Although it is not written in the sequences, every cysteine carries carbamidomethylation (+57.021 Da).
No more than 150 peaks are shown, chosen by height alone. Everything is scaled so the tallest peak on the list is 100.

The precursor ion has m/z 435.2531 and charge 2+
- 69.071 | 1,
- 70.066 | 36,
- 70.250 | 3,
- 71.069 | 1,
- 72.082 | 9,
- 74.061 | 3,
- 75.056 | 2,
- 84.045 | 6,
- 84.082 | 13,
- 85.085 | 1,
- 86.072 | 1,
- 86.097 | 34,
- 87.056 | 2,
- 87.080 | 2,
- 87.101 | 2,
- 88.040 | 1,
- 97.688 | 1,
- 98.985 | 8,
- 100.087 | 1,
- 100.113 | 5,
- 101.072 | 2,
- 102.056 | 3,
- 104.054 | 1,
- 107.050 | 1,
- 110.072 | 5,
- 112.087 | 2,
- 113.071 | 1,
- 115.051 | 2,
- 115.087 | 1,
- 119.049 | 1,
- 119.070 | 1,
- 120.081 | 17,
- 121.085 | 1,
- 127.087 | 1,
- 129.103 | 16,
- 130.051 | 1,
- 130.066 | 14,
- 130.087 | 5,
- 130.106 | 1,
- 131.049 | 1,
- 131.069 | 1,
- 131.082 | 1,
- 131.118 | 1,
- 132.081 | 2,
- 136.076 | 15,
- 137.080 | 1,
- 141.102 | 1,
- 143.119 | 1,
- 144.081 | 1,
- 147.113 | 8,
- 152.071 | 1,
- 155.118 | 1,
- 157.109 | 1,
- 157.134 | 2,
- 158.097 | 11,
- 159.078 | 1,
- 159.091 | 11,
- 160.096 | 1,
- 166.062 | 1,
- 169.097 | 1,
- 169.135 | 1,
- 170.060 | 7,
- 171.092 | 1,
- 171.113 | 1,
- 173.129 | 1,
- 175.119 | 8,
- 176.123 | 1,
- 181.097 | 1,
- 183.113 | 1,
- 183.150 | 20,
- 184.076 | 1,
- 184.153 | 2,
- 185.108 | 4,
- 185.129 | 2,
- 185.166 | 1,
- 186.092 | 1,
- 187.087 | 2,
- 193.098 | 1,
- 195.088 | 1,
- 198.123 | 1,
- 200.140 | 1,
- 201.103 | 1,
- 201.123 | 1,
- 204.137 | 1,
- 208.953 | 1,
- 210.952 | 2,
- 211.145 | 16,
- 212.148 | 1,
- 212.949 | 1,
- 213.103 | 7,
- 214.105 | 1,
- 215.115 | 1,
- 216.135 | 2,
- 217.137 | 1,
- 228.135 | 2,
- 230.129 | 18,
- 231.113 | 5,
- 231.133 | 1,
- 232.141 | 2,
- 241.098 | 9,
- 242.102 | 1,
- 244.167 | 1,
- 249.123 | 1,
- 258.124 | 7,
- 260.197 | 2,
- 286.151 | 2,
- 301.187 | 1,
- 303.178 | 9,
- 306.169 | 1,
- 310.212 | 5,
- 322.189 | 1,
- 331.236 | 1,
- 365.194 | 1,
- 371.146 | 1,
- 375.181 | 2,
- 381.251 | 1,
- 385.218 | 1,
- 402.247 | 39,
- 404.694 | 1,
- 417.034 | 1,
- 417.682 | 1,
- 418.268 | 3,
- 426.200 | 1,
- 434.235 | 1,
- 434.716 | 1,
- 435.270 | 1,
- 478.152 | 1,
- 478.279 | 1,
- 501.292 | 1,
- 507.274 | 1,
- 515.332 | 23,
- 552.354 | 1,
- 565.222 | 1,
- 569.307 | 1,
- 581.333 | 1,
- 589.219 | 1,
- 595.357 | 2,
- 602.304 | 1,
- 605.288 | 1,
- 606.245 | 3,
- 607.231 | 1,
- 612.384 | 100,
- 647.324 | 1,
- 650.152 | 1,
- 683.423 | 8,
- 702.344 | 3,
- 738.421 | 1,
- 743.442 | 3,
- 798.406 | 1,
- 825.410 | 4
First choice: WAPLVAGR 99%
Mods: none | Molecular formula: C41H64N12O9 | Theoretical neutral mass: 868.4919 Da | Precursor mass error: -0.3 ppm | Share of listed intensity explained: 58% | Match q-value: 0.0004 | Precursor neutral mass: 868.492 Da | Order not fixed by the main ion series: none
Explained peaks: y1 at 175.119, y2 at 232.141, y3 at 303.178, y4 at 402.247, y5 at 515.332, y6 at 612.384, y7 at 683.423, b2 at 258.124, y1-H2O at 157.109, y2-NH3 at 215.115, y3-NH3 at 286.151, y4-NH3 at 385.218, y6-NH3 at 595.357, a2 at 230.129, AP-CO internal at 141.102, VA-CO internal at 143.119, AP internal at 169.097, VA internal at 171.113, PL-CO internal at 183.150, PL internal at 211.145, VAG internal at 228.135, PLV internal at 310.212, APLV internal at 381.251, imm. P at 70.066, imm. V at 72.082, imm. L/I at 86.097, imm. R-NH3 at 112.087, imm. W at 159.091, imm. P M+1 at 71.069, imm. L/I M+1 at 87.101, imm. W M+1 at 160.096, y1 M+1 at 176.123, PL-CO internal M+1 at 184.153, PL internal M+1 at 212.148, a2 M+1 at 231.133

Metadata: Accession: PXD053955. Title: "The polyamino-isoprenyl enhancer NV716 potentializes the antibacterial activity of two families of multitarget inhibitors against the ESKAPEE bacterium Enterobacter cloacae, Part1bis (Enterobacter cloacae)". The sample derives from Enterobacter cloacae. Experimental condition: strain: ATCC 23355; material: cell lysate; extract: streptavidin enrichment of click-labelled proteins. Peptides were generated by digestion with trypsin. Acquired on Q Exactive Plus. The software merged each recognised isotope cluster into one peak at charge 1.